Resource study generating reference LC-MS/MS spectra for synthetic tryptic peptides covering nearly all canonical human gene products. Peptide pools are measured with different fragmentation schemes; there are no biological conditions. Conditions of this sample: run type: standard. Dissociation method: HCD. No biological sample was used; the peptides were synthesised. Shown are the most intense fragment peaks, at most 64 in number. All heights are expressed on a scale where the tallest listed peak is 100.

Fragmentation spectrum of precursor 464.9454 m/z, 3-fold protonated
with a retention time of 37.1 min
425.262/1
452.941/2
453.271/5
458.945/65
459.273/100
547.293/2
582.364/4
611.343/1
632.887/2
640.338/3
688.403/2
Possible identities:
* QTAVRLLWHLR [strong, 90%]
PTMs: none
Order not shown by the fragments: A3-L7, H9-R11
Fragment ions: y3 = 425.262; precursor-H2O+++ = 458.945; precursor-NH3+++ = 459.273; y9++ = 582.364; y4 = 611.343; y10++ = 632.887